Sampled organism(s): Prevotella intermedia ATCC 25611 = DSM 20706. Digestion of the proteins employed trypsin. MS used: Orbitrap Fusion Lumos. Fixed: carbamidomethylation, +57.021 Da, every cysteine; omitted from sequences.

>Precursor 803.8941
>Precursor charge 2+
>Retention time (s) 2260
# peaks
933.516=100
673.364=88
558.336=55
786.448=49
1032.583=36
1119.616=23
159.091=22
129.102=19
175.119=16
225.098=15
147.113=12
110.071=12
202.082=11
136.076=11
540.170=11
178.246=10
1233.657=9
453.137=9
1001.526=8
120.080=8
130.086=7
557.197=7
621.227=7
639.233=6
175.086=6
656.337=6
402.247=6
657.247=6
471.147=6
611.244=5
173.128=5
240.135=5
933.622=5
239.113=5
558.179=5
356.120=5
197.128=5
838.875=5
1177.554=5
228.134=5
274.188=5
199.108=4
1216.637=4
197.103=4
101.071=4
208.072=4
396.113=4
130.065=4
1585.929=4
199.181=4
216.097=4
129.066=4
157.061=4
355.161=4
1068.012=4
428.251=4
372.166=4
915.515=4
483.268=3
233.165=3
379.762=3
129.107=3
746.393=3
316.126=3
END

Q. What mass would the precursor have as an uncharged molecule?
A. Applying (m/z − 1.00728) × 2 yields 1605.774 Da.

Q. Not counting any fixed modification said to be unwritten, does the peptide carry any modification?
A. Yes. Reportable: deamidation on N11.

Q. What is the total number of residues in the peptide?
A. 16 amino acid residues.

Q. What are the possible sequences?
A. GDGGSNSVFIN[Deamidated]GVQVR
Probability: 99%

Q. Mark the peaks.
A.
933.52 → y(8)+
673.36 → y(6)+
558.34 → y(5)+
786.45 → y(7)+
1032.58 → y(9)+
1119.62 → y(10)+
175.12 → y(1)+
202.08 → a(3)+
1233.66 → y(11)+
120.08 → imm(F)
557.20 → b(7)-H2O+
656.34 → y(6)-NH3+
402.25 → y(3)+
657.25 → b(8)-NH3+
471.15 → b(6)-NH3+
558.18 → b(7)-NH3+
356.12 → b(5)-H2O+
228.13 → int VQ
274.19 → y(2)+
1216.64 → y(11)-NH3+
101.07 → imm(Q)
316.13 → int GGSN

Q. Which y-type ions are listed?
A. y1, y2, y3, y5, y6, y7, y8, y9, y10 and y11.